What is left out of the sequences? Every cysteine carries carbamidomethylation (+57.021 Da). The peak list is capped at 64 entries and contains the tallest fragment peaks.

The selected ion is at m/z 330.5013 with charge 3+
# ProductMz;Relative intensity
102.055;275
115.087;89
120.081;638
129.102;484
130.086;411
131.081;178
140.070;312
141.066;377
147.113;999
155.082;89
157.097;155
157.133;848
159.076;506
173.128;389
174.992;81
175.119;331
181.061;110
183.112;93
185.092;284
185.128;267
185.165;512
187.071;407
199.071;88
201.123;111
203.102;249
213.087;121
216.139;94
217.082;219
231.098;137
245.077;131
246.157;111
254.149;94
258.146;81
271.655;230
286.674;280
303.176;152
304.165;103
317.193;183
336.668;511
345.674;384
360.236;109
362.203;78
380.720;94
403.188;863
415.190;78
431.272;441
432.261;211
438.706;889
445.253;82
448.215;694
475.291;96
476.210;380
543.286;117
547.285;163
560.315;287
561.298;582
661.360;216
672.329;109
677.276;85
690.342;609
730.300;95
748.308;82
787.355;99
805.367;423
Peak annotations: y1 (147.11), y3 (432.26), y4 (561.30), y5 (690.34), y5++ (345.67), y6 (805.37), y6++ (403.19), y7++ (438.71), b2 (185.13), y1-H2O (129.10), y1-NH3 (130.09), y2-H2O (258.15), y4-H2O (543.29), y5-H2O (672.33), y5-H2O++ (336.67), y6-H2O (787.36), a2 (157.13), internal AD-CO (159.08), internal AD (187.07), internal DE-CO (217.08), internal DE (245.08), internal EER (415.19), Imm-E (102.06)
Ranking:
1. LADEEREK (confidence 99%)
PTMs: none
Monoisotopic mass: 988.4825 Da
Backbone bonds with an ion: 6 of 7
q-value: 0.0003
Residues the ladder does not order: R6-E7

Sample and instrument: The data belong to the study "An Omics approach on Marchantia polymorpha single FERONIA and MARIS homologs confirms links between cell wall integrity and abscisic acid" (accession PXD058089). In terms of species, the sample is from Marchantia polymorpha. Experimental condition: run type: fraction series; material: thallus with rhizoids; pooled conditions: Tak-1, Tak-2, Mpfer-1, Mpmri-1; extract: strong cation exchange fractionation; fraction: SCX fraction 6. Enzymatic digestion was performed using trypsin. Spectra were recorded on Q Exactive Plus using HCD fragmentation.